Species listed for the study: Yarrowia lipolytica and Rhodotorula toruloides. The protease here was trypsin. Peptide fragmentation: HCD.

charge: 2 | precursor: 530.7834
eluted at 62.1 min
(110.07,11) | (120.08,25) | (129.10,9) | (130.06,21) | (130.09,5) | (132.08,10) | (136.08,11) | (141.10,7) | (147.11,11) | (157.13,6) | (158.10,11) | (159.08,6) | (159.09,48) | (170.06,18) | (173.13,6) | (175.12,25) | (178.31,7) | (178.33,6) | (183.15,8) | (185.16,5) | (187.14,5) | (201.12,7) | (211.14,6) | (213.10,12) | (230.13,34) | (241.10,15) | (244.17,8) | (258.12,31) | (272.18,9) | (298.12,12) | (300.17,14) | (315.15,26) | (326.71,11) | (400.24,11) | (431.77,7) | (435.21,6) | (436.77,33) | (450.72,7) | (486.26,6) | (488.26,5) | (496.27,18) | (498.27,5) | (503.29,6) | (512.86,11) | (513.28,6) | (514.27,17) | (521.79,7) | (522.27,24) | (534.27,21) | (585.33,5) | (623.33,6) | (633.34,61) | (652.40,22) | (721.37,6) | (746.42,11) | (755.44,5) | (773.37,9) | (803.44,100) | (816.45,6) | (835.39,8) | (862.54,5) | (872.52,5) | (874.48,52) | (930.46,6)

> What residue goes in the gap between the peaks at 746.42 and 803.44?
It works out to 57.02, which fits glycine (G) (residue mass 57.02).

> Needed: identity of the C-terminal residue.
It is arginine (R).

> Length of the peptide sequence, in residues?
9 residues in total.

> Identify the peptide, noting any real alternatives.
WAGIVVMER 0.99

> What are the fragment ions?
175.12 y1; 435.21 y3; 534.27 y4; 633.34 y5; 746.42 y6; 803.44 y7; 874.48 y8; 258.12 b2; 315.15 b3; 230.13 a2; 522.27 precursor-NH3++; 159.09 imm. W

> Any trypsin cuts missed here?
There are none.

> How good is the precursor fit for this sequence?
The theoretical m/z is 530.7840, which gives an error of -1.2 ppm.

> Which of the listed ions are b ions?
b2 and b3.

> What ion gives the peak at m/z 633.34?
The ion y5 accounts for m/z 633.34: the last 5 residues (VVMER), charge 1+.